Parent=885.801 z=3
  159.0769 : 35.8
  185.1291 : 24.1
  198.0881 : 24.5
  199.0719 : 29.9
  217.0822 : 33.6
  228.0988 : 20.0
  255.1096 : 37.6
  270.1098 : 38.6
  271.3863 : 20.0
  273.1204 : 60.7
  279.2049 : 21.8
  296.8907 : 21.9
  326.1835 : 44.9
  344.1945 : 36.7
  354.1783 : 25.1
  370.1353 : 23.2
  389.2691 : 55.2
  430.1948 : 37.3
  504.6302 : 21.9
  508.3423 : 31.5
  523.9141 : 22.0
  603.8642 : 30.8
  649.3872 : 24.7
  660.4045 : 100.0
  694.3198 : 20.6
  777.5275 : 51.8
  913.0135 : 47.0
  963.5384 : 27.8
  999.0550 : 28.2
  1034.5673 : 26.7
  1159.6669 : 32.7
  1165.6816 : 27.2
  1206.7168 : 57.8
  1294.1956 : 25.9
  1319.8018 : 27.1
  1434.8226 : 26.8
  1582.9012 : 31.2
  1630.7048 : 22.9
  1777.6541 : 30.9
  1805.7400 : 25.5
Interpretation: GTGGVDTAATGSVFDISNLDRLGK[+304.2071] - very likely, 90%
Mods: a TMTpro tag on K24
Molecular formula: C107[13C]7H188N30[15N]2O40
Explained intensity: 60%
Bond coverage: 11 of 23
Organism: Mus musculus
Neutral mass: 2654.381 Da
Order taken from the database: G1-T2, V5-T7, G11-F14, S17-D20, R21-L22, G23-K24
Fragment ions: y_2 +GK[+304.2071] (508.3423), y_4 +RL (777.5275), y_4(2+) (389.2691), y_8 (1206.7168), y_8(2+) (603.8642), y_9 +I (1319.8018), y_9(2+) (660.4045), y_10 +D (1434.8226), y_14(2+) (913.0135), y_15(2+) +T (963.5384), y_16(2+) +A (999.0550), y_17(2+) +A (1034.5673), b_2 +GT (159.0769), b_4 +GG (273.1204), b_3-H2O (198.0881), b_4-H2O (255.1096), b_5-H2O (354.1783), internal DT-H2O (199.0719), internal DT (217.0822), internal DISN (430.1948)

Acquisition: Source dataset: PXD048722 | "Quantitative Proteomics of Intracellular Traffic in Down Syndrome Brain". Taxon: Mus musculus. Sample conditions: strain: Ts65Dn x B6C3F1 offspring; material: cerebral cortex synaptic fraction; extract: Triton-insoluble synaptic fraction. Digestion was done with trypsin. The measurements were made on Orbitrap Fusion.